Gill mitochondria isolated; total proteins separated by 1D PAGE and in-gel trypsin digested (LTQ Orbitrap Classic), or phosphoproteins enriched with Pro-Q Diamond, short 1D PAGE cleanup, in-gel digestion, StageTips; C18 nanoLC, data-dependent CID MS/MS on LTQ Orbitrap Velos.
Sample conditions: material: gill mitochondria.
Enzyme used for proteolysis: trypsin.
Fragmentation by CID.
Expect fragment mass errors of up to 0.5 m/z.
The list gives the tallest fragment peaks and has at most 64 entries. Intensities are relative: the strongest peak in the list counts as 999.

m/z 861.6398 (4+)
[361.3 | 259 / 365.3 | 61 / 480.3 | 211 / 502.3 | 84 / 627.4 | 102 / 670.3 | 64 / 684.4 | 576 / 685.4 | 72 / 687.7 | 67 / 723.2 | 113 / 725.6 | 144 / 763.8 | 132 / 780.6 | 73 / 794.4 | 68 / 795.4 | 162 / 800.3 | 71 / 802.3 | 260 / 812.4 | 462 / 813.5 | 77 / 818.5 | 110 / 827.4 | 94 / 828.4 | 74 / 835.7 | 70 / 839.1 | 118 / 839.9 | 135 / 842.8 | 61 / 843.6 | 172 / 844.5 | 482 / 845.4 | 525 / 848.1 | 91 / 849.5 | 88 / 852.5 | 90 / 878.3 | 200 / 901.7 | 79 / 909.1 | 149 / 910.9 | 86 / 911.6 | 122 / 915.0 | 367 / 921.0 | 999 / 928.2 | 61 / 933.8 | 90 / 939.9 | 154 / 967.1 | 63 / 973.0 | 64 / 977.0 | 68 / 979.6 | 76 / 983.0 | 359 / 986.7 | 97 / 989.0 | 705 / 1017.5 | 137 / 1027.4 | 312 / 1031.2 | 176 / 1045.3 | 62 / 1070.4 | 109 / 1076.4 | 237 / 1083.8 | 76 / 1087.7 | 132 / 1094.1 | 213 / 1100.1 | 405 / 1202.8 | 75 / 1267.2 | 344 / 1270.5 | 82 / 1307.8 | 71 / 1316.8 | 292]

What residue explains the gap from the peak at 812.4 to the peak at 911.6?
The gap amounts to 99.2; the matching residue is valine (V) at residue mass 99.1.

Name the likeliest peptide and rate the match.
{"AKDDTKIEGDGTNVDEEDQLDDEVQGFDFAK": "99%"}

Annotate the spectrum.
[(365.3, "y3"), (480.3, "y4"), (627.4, "y5"), (684.4, "y6"), (685.4, "y6 iso1"), (723.2, "b14(2+)"), (725.6, "b20(3+)"), (763.8, "b21(3+)"), (780.6, "b15(2+)"), (794.4, "y7-H2O"), (795.4, "y7-NH3"), (802.3, "b22(3+)"), (812.4, "y7"), (813.5, "y7 iso1"), (878.3, "y15(2+) or b24(3+)"), (911.6, "y8"), (921.0, "b25(3+)"), (939.9, "b26(3+)"), (967.1, "b18(2+)"), (989.0, "b27(3+)"), (1027.4, "b28(3+)"), (1031.2, "b19(2+)"), (1076.4, "b29(3+) or y29-H2O(3+)"), (1087.7, "b20(2+)"), (1100.1, "b30(3+)"), (1202.8, "b22(2+)"), (1267.2, "b23(2+)"), (1270.5, "y11"), (1307.8, "b24-H2O(2+)"), (1316.8, "b24(2+)")]